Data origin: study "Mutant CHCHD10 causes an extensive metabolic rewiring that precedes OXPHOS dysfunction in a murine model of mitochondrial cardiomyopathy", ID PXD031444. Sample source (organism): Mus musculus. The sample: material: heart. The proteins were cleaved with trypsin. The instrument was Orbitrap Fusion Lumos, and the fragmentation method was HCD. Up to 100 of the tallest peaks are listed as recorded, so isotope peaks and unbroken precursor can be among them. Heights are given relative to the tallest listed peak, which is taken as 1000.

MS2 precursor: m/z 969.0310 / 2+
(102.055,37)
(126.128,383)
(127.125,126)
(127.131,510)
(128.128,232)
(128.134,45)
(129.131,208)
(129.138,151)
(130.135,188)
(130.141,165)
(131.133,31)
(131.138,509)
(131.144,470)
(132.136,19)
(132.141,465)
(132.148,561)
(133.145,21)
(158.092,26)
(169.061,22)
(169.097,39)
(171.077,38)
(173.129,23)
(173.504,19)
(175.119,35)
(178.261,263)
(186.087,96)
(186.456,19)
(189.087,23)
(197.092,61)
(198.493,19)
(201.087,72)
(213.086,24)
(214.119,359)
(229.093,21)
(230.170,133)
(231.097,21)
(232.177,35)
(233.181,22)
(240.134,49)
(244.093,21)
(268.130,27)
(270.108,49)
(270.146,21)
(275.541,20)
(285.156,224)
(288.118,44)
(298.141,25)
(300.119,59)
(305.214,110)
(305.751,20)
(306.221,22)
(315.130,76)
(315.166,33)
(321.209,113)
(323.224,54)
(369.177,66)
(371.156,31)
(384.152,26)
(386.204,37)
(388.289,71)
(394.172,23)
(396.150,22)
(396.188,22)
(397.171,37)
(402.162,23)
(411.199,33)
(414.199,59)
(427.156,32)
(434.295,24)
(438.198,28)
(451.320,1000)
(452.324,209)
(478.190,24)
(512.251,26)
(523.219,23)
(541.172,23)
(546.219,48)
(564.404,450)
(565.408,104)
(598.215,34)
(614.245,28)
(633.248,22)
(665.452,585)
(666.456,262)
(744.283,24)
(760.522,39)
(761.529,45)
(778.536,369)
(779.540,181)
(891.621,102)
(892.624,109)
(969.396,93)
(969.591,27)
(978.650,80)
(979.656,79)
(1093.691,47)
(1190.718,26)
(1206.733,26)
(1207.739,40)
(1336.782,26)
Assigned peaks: y(1) +K(tmtpro) = 451.320, y(2) +I = 564.404, y(3) +T = 665.452, y(4) +L = 778.536, y(5) +L = 891.621, y(6) +S = 978.650, y(8) +NN = 1206.733, b(2) +VN = 214.119, b(3) +A = 285.156, b(4) +E = 414.199, y(1)-17 = 434.295, y(4)-18 = 760.522, b(2)-17 = 197.092, b(3)-17 = 268.130, b(4)-18 = 396.188, b(4)-17 = 397.171, a(4) = 386.204, int NA-28 = 158.092, int ST-18 = 171.077, int NA = 186.087, int ST = 189.087, int AE = 201.087, int TE-18 = 213.086, int NN = 229.093, int TE = 231.097, int EN = 244.093, int AES-18 = 270.108, int AES = 288.118, int NAE = 315.130, int NSL = 315.166, int NAES = 402.162, Imm-E = 102.055, tag ion = 305.214, reporter = 126.128, reporter = 127.125, reporter = 127.131, reporter = 128.128, reporter = 128.134, reporter = 129.131, reporter = 129.138, reporter = 130.135, reporter = 130.141, reporter = 131.133, reporter = 131.138, reporter = 131.144, reporter = 132.136, reporter = 132.141, reporter = 132.148, reporter = 133.145, tag ion isotope = 306.221, y(1) isotope = 452.324, y(2) isotope = 565.408, y(3) isotope = 666.456, y(4) isotope = 779.540, y(5) isotope = 892.624, y(6) isotope = 979.656
Plausible peptides: {"VNAESTENNSLLTIK(tmtpro)": "very strong, 99%"}
Chemical formula: C76[13C]7H142N20[15N]2O30 | Calculated monoisotopic mass: 1936.0438 Da | Precursor error: +1.9 ppm | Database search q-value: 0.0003 | Protein's organism: Mus musculus | Order not fixed by the main ion series: V1-N2, S5-E7